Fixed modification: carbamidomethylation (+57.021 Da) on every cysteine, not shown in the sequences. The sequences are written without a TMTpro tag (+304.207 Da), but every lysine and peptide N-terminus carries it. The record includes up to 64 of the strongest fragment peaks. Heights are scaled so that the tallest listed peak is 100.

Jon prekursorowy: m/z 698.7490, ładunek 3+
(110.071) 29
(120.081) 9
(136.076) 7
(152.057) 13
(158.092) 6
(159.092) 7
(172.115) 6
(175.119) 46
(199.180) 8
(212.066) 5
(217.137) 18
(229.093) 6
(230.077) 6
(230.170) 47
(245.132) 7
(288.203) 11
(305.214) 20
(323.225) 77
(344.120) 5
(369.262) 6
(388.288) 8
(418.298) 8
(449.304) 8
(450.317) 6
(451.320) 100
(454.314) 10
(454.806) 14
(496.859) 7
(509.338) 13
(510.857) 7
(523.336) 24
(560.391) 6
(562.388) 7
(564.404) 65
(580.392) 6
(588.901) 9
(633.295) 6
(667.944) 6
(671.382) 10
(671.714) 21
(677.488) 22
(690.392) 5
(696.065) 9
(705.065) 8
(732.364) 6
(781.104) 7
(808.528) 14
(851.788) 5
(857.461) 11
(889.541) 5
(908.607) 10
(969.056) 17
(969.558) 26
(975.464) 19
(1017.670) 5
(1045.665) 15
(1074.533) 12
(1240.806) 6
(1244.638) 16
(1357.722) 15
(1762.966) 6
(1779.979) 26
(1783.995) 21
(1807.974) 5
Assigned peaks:
| m/z | ion |
|---|---|
| 175.12 | y(1) |
| 305.21 | whole tag |
| 975.46 | y(8) |
| 1244.64 | y(11) |
| 1357.72 | y(12) |
| 1074.53 | y(9) |
| 454.31 | b(3)++ |
| 588.90 | b(6)++ |
| 510.86 | b(4)++ |
| 159.09 | immonium W |
| 369.26 | b(1)++ |
| 560.39 | b(5)++ |
| 633.30 | y(5) |
| 158.09 | y(1)-NH3 |
| 580.39 | b(6)-NH3++ |
| 732.36 | y(6) |
Top hit: KLGLVGWVQNTDR - 0.99
Precursor error: +0.4 ppm | Matched intensity: 20% | Protein: Acylphosphatase-1 (ACYP1, P07311) | Species: Homo sapiens | Precursor neutral mass: 2093.225 Da

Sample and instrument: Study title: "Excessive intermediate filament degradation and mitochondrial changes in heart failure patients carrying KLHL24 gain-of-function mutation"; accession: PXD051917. organism=Homo sapiens. Proteolysis was carried out with trypsin. Which instrument and fragmentation? Orbitrap Exploris 480 and HCD.